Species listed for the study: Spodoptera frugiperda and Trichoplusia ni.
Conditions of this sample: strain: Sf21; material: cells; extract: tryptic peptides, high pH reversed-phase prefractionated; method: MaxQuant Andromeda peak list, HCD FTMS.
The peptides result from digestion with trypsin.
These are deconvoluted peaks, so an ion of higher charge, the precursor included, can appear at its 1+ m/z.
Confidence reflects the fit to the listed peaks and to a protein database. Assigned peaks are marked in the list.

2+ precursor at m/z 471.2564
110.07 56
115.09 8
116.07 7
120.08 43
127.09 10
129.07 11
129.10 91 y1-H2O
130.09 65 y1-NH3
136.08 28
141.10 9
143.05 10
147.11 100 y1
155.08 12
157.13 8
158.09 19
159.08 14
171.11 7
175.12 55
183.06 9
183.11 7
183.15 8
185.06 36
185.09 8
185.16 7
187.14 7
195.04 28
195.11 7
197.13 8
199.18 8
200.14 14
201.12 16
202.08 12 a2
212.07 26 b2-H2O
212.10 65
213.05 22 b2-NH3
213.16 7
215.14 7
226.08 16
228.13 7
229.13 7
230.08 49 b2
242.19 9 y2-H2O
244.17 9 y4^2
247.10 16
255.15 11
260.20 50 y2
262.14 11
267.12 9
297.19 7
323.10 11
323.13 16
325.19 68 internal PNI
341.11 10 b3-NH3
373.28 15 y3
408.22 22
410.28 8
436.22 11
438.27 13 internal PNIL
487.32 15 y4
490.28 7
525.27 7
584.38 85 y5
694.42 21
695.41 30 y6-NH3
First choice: DNQPNILK
Probability: 99%
Mods: none
Chemical formula: C40H68N12O14
Monoisotopic mass: 940.4978 Da
Matched intensity: 48%